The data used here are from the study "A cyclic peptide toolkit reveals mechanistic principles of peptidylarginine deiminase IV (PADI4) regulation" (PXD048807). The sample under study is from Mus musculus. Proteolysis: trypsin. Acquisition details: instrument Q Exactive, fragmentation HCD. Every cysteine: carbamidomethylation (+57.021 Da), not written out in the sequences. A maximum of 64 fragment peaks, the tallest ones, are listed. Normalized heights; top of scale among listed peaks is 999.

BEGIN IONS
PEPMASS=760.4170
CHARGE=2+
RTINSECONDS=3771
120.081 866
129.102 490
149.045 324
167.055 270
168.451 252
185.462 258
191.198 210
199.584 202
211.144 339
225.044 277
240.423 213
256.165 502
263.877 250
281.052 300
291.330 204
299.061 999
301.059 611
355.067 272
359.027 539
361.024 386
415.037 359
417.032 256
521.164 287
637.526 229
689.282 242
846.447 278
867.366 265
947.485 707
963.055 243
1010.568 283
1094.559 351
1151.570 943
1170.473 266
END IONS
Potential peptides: {"AAILGFTSPVW(diox)AVR": 0.35}
Matched peaks: y10 at 1151.570; F immonium at 120.081; y8 at 947.485; b3 at 256.165; y9 at 1094.559; y7 at 846.447